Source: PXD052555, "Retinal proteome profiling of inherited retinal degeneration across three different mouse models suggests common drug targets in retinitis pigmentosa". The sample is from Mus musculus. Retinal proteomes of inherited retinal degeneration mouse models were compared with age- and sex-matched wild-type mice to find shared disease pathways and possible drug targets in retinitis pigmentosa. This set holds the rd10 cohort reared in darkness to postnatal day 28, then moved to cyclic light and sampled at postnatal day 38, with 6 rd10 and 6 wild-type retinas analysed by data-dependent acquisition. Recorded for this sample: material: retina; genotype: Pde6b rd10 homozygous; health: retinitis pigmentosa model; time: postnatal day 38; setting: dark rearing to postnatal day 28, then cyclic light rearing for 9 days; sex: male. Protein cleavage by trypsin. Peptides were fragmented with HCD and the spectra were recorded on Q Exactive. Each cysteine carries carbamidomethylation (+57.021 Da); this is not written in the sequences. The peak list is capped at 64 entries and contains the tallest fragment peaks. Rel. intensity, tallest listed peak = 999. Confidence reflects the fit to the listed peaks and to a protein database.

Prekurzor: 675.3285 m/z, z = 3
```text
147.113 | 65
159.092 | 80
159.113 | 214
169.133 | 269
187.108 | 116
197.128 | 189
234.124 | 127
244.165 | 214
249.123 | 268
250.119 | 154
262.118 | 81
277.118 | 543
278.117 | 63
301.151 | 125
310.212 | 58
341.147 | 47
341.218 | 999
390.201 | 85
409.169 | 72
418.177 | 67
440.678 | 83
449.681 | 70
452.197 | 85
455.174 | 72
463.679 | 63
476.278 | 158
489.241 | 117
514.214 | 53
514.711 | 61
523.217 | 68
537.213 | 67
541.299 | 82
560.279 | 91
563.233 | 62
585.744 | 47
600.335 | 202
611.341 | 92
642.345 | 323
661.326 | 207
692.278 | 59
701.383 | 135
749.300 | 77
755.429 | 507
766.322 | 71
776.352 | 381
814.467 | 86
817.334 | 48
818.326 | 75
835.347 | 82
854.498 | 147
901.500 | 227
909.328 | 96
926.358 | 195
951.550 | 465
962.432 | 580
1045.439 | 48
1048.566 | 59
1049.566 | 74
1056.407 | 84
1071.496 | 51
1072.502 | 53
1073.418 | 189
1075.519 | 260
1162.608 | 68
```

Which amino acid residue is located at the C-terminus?
K = lysine.

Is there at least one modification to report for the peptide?
The answer is no.

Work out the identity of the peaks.
147.113 (y1 +K), 244.165 (y2 +P), 341.218 (y3 +P), 541.299 (y5 +AE), 642.345 (y6 +T), 755.429 (y7 +L), 854.498 (y8 +V), 951.550 (y9 +P), 476.278 (y9++), 766.322 (b6), 926.358 (b7 +C), 463.679 (b7++), 1073.418 (b8 +F), 537.213 (b8++), 585.744 (b9++ +P), 563.233 (b4-NH3), 692.278 (b5-NH3), 749.300 (b6-NH3), 909.328 (b7-NH3), 455.174 (b7-NH3++), 1056.407 (b8-NH3), 169.133 (int PV-CO), 197.128 (int PV), 310.212 (int PVL), 611.341 (int PVLTAE), 159.092 (imm(W))

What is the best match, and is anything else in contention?
- QWHQEGCFPVLTAEPPK, high, 99%

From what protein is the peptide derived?
Beta-crystallin B1 (Crybb1, Q9WVJ5), residues 234 to 250.